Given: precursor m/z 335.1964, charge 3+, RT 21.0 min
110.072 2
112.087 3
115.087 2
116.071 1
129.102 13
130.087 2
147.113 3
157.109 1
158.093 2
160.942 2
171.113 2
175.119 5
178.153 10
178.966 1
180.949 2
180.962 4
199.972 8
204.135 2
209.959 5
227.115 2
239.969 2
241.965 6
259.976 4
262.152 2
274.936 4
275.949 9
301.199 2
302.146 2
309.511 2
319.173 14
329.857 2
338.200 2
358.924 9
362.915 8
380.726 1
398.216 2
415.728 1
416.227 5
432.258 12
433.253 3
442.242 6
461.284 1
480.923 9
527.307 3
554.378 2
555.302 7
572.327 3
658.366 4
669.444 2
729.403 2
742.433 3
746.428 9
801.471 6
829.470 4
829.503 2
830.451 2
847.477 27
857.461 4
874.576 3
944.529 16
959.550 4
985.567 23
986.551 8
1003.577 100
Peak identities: 175.119 [y1+ +R] | 262.152 [y2+ +S] | 319.173 [y3+ +G] | 432.258 [y4+ +L] | 338.200 [y6++ +SR] | 746.428 [y7+ +A] | 847.477 [y8+ +T] | 416.227 [b4+] | 572.327 [b5+ +R] | 742.433 [b7+ +LG] | 829.470 [b8+ +S] | 157.109 [y1-H2O+] | 158.093 [y1-NH3+] | 302.146 [y3-NH3+] | 658.366 [y6-NH3+] | 729.403 [y7-NH3+] | 830.451 [y8-NH3+] | 415.728 [y8-NH3++] | 398.216 [b4-H2O+] | 555.302 [b5-NH3+] | 301.199 [a3+] | 801.471 [a8+] | 1003.577 [precursor+] | 112.087 [imm. R-NH3]
Candidate: RTASRLGSR
Conf.: firm, 99%
Modifications: none
Precursor error: -0.9 ppm
Explained intensity: 53%
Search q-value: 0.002
Measured neutral mass: 1002.567 Da

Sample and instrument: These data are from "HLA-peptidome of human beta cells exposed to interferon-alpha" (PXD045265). The sample derives from Homo sapiens. Conditions of this sample: strain: ECN90 beta-cell line; material: pancreatic beta cells; treatment: interferon-alpha; fraction: even HPLC fractions pool. No enzymatic digestion preceded the measurement of these peptides. For these measurements the instrument was Q Exactive HF.